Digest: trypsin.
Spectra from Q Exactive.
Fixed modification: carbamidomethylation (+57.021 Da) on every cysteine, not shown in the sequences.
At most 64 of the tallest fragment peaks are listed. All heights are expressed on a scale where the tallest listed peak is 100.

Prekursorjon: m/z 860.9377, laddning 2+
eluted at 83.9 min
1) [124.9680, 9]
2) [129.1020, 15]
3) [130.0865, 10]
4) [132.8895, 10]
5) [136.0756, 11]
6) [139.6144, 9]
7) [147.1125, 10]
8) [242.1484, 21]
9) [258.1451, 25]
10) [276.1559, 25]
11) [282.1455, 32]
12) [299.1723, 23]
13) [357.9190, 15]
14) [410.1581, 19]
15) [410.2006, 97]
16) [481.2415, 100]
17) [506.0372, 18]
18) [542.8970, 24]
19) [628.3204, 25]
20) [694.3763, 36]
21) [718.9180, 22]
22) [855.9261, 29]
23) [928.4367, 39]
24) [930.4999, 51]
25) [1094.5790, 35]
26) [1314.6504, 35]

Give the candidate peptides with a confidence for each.
(-17.03)-QGLQAFYHVFASIEK
ID confidence: very high
Alternative assignments: none close

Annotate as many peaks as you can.
147.1125 -> y1, 276.1559 -> y2, 694.3763 -> y6, 930.4999 -> y8, 282.1455 -> b3, 410.2006 -> b4, 481.2415 -> b5, 628.3204 -> b6, 928.4367 -> b8, 129.1020 -> y1-H2O, 130.0865 -> y1-NH3, 258.1451 -> y2-H2O, 1314.6504 -> b12-H2O, 242.1484 -> LQ internal, 299.1723 -> GLQ internal, 136.0756 -> immonium Y

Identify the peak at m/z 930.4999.
Ion: y8. m/z: 930.4999. Corresponds to the last 8 residues (HVFASIEK), charge 1+.

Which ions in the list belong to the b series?
b3, b4, b5, b6 and b8.

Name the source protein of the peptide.
Hmx1p (HMX1, Q5AB97), residues 62 to 76.

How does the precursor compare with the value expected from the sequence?
The calculated value is m/z 860.9383, and the resulting error is -0.7 ppm.